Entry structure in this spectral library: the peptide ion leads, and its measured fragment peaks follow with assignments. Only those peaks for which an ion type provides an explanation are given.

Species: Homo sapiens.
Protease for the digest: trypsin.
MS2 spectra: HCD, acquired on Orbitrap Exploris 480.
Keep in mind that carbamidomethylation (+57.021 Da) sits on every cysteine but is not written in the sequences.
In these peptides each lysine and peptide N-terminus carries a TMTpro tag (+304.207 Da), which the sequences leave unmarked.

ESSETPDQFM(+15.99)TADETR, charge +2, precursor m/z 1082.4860
158.09 1 y1-17
175.12 6 y1
259.14 3 y2-17
276.17 8 y2
305.21 2 tag ion
405.21 14 y3
406.26 1 a1
434.26 10 b1
520.24 1 y4
521.29 2 b2
591.27 5 y5
608.32 4 b3
675.29 2 y6-17
692.32 4 y6
709.37 3 a4
737.36 11 b4
775.36 3 y7-64
810.41 1 a5
820.40 2 b5-18
838.41 14 b5
922.42 2 y8-64
1032.47 2 b7-18
1050.49 100 b7
1073.48 3 precursor-18^2
1114.48 5 y9
1165.52 1 y10-64
1178.55 4 b8
1262.56 11 y11-64
1297.62 7 a9
1325.61 1 b9
1326.56 2 y11
1363.61 6 y12-64
1427.61 1 y12
1579.69 2 y14-64
1666.71 5 y15-64
ID confidence: 0.99